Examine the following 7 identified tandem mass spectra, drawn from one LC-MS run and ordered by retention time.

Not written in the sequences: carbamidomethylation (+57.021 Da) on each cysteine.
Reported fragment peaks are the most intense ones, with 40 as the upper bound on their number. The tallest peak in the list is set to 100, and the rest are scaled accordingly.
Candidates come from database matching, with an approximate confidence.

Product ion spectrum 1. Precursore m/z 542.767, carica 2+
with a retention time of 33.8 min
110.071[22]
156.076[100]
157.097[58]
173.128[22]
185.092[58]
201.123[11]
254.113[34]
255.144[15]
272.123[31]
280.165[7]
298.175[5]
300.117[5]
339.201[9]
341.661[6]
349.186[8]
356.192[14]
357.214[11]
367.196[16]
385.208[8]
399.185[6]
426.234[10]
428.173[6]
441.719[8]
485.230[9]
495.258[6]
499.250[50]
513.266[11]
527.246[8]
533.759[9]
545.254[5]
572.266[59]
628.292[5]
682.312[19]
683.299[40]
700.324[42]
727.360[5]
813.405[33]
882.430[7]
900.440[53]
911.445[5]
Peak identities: 156.076 is y1 +H, 255.144 is y2 +V, 356.192 is y3 +T, 485.230 is y4 +E, 572.266 is y5 +S, 700.324 is y6 +Q, 813.405 is y7 +L, 900.440 is y8 +S, 499.250 is y9++ +P, 185.092 is b2 +SP, 272.123 is b3 +S, 385.208 is b4 +L, 513.266 is b5 +Q, 682.312 is y6-H2O, 683.299 is y6-NH3, 341.661 is y6-H2O++, 882.430 is y8-H2O, 441.719 is y8-H2O++, 254.113 is b3-H2O, 367.196 is b4-H2O, 495.258 is b5-H2O, 911.445 is b9-H2O, 157.097 is a2, 357.214 is a4, 533.759 is precursor-H2O++, 173.128 is internal SL-CO, 201.123 is internal SL, 280.165 is internal PSL-H2O, 298.175 is internal PSL, 426.234 is internal PSLQ, 110.071 is immonium H
Rank 1: SPSLQSETVH
Match confidence: near certain
Next best: nothing close

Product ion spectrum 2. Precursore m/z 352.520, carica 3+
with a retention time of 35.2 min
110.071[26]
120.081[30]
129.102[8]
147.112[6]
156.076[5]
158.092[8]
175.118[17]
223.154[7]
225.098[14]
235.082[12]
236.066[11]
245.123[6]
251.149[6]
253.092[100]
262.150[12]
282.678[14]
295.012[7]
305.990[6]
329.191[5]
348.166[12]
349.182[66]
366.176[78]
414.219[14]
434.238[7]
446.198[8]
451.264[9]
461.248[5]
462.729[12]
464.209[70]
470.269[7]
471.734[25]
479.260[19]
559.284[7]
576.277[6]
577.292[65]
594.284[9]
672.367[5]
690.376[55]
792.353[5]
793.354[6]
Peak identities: 175.118 is y1 +R, 262.150 is y2 +S, 349.182 is y3 +S, 464.209 is y4 +D, 577.292 is y5 +L, 690.376 is y6 +I, 414.219 is y7++ +H, 471.734 is y8++ +D, 366.176 is b3 +IDH, 479.260 is b4 +I, 158.092 is y1-NH3, 245.123 is y2-NH3, 446.198 is y4-H2O, 559.284 is y5-H2O, 672.367 is y6-H2O, 462.729 is y8-H2O++, 348.166 is b3-H2O, 461.248 is b4-H2O, 451.264 is a4, 223.154 is internal HI-CO, 225.098 is internal DH-CO, 251.149 is internal HI, 253.092 is internal DH, 110.071 is immonium H
Rank 1: IDHILDSSR
Match confidence: near certain
Next best: nothing close

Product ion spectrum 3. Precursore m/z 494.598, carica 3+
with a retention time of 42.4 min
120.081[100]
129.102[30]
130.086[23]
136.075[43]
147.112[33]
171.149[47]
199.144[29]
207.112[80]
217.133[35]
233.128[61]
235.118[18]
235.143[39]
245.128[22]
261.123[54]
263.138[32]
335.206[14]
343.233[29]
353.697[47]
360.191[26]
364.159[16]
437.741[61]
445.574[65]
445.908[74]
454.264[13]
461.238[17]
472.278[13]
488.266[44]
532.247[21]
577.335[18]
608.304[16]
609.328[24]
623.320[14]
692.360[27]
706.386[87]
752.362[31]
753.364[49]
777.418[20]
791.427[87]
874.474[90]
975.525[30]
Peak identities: 147.112 is y1 +K, 343.233 is y3 +PV, 472.278 is y4 +E, 609.328 is y5 +H, 706.386 is y6 +P, 353.697 is y6++, 777.418 is y7 +A, 874.474 is y8 +P, 437.741 is y8++, 975.525 is y9 +T, 488.266 is y9++, 445.574 is y12+++ +PYV, 245.128 is b2 +FP, 608.304 is b5 +YVT, 129.102 is y1-H2O, 130.086 is y1-NH3, 454.264 is y4-H2O, 217.133 is a2, 233.128 is internal PY-CO, 235.118 is internal PH, 235.143 is internal YV-CO, 261.123 is internal PY, 263.138 is internal YV, 360.191 is internal PYV, 364.159 is internal PHE, 461.238 is internal PYVT, 532.247 is internal PAPHE, 120.081 is immonium F, 136.075 is immonium Y, 445.908 is y12+++ M+1
Rank 1: FPYVTPAPHEPVK
Match confidence: near certain
Next best: nothing close

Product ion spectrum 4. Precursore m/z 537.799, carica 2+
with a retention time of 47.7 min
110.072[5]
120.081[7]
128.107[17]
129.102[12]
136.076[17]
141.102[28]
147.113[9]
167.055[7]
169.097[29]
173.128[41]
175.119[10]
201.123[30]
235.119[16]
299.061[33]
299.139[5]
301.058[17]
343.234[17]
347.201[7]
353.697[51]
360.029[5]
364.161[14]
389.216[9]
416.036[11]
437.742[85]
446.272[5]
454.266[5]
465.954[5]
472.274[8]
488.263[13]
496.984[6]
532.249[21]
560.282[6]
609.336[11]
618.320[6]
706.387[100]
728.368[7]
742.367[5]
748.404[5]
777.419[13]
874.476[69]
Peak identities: 147.113 is y1 +K, 343.234 is y3 +PV, 472.274 is y4 +E, 609.336 is y5 +H, 706.387 is y6 +P, 353.697 is y6++, 777.419 is y7 +A, 389.216 is y7++, 874.476 is y8 +P, 437.742 is y8++, 488.263 is y9++ +T, 201.123 is b2 +VT, 129.102 is y1-H2O, 454.266 is y4-H2O, 173.128 is a2, 141.102 is internal PA-CO, 169.097 is internal PA, 235.119 is internal PH, 364.161 is internal PHE, 532.249 is internal PAPHE, 560.282 is internal PHEPV, 110.072 is immonium H
Rank 1: VTPAPHEPVK
Match confidence: near certain
Next best: nothing close

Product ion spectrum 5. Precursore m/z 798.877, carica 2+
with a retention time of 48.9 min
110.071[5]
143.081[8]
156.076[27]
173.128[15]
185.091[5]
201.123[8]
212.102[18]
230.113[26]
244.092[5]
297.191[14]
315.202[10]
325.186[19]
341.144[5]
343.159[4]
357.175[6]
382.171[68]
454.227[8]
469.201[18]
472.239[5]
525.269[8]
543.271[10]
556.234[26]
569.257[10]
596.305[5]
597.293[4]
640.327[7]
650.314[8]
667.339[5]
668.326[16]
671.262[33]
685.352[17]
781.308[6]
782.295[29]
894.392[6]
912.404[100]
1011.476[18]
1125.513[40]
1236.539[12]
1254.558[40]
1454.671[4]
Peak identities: 156.076 is y1 +H, 382.171 is y3 +PE, 469.201 is y4 +S, 556.234 is y5 +S, 671.262 is y6 +D, 912.404 is y8 +LQ, 1011.476 is y9 +V, 1125.513 is y10 +N, 1254.558 is y11 +E, 1454.671 is y13 +SI, 143.081 is b2 +AA, 230.113 is b3 +S, 472.239 is b5 +IE, 685.352 is b7 +NV, 781.308 is y7-H2O, 782.295 is y7-NH3, 894.392 is y8-H2O, 1236.539 is y11-H2O, 212.102 is b3-H2O, 325.186 is b4-H2O, 454.227 is b5-H2O, 569.257 is b6-NH3, 667.339 is b7-H2O, 668.326 is b7-NH3, 173.128 is internal SI-CO, 185.091 is internal SP, 201.123 is internal SI, 244.092 is internal EN, 343.159 is internal ENV, 357.175 is internal IEN, 110.071 is immonium H
Rank 1: AASIENVLQDSSPEH
Match confidence: near certain
Next best: nothing close

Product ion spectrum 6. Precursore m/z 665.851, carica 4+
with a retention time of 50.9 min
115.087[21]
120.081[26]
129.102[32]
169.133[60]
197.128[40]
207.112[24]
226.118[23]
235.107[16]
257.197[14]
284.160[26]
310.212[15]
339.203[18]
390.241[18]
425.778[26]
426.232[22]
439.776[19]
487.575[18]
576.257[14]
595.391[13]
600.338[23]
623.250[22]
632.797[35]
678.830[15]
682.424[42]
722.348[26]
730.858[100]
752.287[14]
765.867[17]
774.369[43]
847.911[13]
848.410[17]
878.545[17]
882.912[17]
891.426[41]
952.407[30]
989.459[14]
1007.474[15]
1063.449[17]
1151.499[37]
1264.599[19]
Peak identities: 848.410 is y15++, 257.197 is b2 +KK, 129.102 is b2++, 595.391 is b6, 682.424 is b7 +S, 390.241 is b8++ +P, 878.545 is b9 +V, 439.776 is b9++, 600.338 is b12++ +SFS, 1063.449 is y9-H2O, 722.348 is y13-H2O++, 765.867 is y14-H2O++, 882.912 is y16-H2O++, 226.118 is internal PGA, 284.160 is internal SPV, 310.212 is internal PVL, 339.203 is internal PGAL, 426.232 is internal PGALS, 120.081 is immonium F
Rank 1: KKPGALSPVSFSPVLAQSLEHDEHS
Match confidence: very likely
Next best: nothing close

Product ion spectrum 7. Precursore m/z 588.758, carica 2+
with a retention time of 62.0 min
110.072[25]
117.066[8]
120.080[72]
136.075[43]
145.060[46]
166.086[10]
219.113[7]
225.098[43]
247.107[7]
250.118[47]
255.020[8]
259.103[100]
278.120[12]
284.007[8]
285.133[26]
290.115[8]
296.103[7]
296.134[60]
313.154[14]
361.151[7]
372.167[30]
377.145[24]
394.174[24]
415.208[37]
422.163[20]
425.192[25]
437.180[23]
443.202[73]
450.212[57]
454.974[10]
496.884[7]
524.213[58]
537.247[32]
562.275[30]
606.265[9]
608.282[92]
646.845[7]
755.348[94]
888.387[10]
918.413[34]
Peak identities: 166.086 is y1 +F, 313.154 is y2 +F, 450.212 is y3 +H, 537.247 is y4 +S, 608.282 is y5 +A, 755.348 is y6 +F, 918.413 is y7 +Y, 145.060 is b2 +SG, 259.103 is b3 +N, 422.163 is b4 +Y, 117.066 is a2, 394.174 is a4, 219.113 is internal FA, 225.098 is internal SH, 285.133 is internal HF, 296.134 is internal ASH, 372.167 is internal SHF, 443.202 is internal FASH, 110.072 is immonium H, 120.080 is immonium F, 136.075 is immonium Y
Rank 1: SGNYFASHFF
Match confidence: near certain
Next best: nothing close

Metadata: The sample was obtained from Homo sapiens. Fragmentation = HCD.